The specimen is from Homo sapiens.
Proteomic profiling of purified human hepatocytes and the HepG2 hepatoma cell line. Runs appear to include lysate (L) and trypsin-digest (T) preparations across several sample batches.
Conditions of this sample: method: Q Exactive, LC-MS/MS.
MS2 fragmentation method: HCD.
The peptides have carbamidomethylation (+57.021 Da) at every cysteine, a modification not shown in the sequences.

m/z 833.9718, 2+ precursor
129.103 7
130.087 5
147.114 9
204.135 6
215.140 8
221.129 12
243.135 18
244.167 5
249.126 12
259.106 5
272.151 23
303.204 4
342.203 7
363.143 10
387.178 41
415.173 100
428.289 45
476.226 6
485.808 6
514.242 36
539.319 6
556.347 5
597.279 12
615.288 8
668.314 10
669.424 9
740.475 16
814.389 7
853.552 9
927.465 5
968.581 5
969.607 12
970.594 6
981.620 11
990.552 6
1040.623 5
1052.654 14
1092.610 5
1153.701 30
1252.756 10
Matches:
1. [Carbamyl]-AKGDVTAQIALQPALK (confidence 90%)
Chemical formula: C73H127N21O23
Theoretical neutral mass: 1665.9414 Da
Precursor neutral mass: 1665.929 Da
Peak annotations:
129.103 y1-H2O
130.087 y1-NH3
147.114 y1
428.289 y4
539.319 y5-NH3
556.347 y5
669.424 y6
740.475 y7
853.552 y8
981.620 y9
1052.654 y10
1153.701 y11
1252.756 y12